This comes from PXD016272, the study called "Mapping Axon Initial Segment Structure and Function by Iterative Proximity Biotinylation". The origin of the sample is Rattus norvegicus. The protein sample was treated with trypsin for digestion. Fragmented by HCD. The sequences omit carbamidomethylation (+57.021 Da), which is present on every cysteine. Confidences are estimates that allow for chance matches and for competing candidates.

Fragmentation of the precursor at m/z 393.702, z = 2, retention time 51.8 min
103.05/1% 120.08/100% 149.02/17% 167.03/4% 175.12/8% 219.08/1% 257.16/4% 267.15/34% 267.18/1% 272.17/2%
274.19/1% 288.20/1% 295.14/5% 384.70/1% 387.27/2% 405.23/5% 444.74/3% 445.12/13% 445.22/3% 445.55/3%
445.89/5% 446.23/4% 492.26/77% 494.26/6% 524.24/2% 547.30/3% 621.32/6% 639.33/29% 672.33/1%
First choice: FFSLSSV [0.40]
Neutral mass: 785.389 Da
Peak annotations:
* 405.23 = y4+
* 492.26 = y5+
* 639.33 = y6+
* 295.14 = b2+
* 621.32 = y6-H2O+
* 267.15 = a2+
* 384.70 = parent-H2O++
* 120.08 = imm F